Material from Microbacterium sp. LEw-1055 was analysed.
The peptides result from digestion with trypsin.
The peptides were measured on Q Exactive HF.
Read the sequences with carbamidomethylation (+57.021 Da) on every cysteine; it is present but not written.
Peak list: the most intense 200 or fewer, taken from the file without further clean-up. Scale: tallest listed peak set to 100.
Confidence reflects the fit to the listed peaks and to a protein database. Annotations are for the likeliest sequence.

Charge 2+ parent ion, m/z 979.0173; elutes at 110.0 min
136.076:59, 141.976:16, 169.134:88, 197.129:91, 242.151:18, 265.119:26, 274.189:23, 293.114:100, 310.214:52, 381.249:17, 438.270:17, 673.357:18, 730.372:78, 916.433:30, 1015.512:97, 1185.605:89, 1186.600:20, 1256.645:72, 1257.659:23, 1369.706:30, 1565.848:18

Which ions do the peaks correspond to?
274.189	y2
730.372	y6
916.433	y8
1015.512	y9
1185.605	y11
1256.645	y12
1565.848	y15
293.114	b2
265.119	a2
169.134	int. VP-CO
197.129	int. VP
242.151	int. LAG
310.214	int. PVL
381.249	int. PVLA
438.270	int. PVLAG
136.076	imm Y
1186.600	y11 isotope
1257.659	y12 isotope

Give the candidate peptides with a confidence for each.
YEVPVLAGIVADTPEEVR [very strong]

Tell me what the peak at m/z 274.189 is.
m/z 274.189 is y2: the last 2 residues (VR), charge 1+.

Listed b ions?
b2.